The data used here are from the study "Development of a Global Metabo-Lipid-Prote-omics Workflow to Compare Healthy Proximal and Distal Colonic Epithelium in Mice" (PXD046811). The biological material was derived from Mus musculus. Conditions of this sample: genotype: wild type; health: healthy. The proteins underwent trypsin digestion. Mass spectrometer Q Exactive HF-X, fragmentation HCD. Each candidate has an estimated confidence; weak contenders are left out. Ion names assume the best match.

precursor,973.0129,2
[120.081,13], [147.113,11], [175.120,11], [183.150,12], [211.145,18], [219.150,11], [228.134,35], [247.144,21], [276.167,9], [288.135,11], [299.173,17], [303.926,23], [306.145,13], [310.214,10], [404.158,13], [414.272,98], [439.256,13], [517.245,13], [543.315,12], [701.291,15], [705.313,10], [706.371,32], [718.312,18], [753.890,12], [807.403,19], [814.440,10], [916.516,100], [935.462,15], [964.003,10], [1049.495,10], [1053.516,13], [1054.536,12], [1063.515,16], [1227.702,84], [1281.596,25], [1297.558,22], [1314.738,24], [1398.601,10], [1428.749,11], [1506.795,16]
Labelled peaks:
147.113 → y1 +K
414.272 → y4 +PGL
543.315 → y5 +E
706.371 → y6 +Y
916.516 → y8 +PI
1227.702 → y11 +PTL
1314.738 → y12 +S
228.134 → b2 +IN
299.173 → b3 +A
517.245 → b4 +W[Dioxidation]
718.312 → b6 +NS
701.291 → b6-NH3
964.003 → p-H2O(2+)
183.150 → internal LP-CO
211.145 → internal LP
404.158 → internal NAW[Dioxidation]
Peptide: INAW[Dioxidation]NSPTLPIYEPGLK, probability 0.90
PTMs: dioxidation on W4
Chemical formula: C90H137N21O27
Calculated mass: 1943.9993 Da
Bonds covered: 10 of 16
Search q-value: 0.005
Species: Mus musculus
Stretches of unproven order: I1-N2, P7-L9, P10-I11, P14-L16